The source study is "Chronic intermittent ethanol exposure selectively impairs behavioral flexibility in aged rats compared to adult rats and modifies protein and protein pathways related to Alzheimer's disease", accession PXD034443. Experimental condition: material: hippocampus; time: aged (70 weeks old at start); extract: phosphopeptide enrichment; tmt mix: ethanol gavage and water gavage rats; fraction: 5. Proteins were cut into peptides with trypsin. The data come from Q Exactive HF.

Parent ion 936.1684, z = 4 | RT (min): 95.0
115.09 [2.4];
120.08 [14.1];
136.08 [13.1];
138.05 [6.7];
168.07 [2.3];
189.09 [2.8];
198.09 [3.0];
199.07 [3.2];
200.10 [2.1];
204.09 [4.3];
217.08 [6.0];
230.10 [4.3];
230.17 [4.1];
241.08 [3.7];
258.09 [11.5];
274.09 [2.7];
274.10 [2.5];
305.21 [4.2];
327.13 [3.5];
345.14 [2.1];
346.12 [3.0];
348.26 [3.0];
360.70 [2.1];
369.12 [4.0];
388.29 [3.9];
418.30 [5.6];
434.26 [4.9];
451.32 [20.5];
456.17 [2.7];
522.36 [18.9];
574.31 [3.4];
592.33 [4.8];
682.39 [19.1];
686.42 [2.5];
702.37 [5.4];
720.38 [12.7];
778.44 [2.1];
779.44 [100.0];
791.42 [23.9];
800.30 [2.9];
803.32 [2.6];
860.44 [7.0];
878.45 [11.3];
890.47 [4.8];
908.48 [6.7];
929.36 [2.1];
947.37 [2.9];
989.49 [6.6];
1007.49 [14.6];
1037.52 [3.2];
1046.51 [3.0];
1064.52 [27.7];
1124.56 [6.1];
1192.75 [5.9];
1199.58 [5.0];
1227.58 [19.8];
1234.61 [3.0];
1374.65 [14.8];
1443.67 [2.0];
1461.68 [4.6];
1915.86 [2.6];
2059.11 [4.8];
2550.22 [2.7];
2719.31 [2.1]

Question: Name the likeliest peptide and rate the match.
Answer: [TMTpro]-EGTQASEGYFSQS[Phospho]QEEEFAQSEEPC[Carbamidomethyl]AK[TMTpro]
Posterior probability: 95%
Lower-ranked matches: none found

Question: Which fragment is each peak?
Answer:
779.44	y4
1064.52	b8
791.42	b5
451.32	y1
1227.58	b9
682.39	y3
522.36	y2
1374.65	b10
1007.49	b7
120.08	F immonium
136.08	Y immonium
720.38	b4
258.09	internal PC[Carbamidomethyl]
878.45	b6
860.44	b6-18
908.48	y5
989.49	b7-18
1124.56	y7
217.08	internal SE
702.37	b4-18
1199.58	a9
434.26	b1
890.47	y5-18
592.33	b3
1461.68	b11
230.10	internal PC[Carbamidomethyl]-28
305.21	tag ion
327.13	internal QSE-18
574.31	b3-18
1037.52	y6
199.07	internal SE-18
346.12	internal SEE
1234.61	y8-18
1046.51	b8-18
189.09	internal SE-28
1915.86	b15-98
274.10	internal SEG
345.14	internal QSE
200.10	internal QA
1443.67	b11-18

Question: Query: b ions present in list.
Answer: b1, b3, b4, b5, b6, b7, b8, b9, b10 and b11.

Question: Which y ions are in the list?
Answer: y1, y2, y3, y4, y5, y6 and y7.

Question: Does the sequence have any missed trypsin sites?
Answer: No site was missed.

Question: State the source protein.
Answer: Drebrin (Dbn1, A0A0H2UHL9), residues 646 to 672.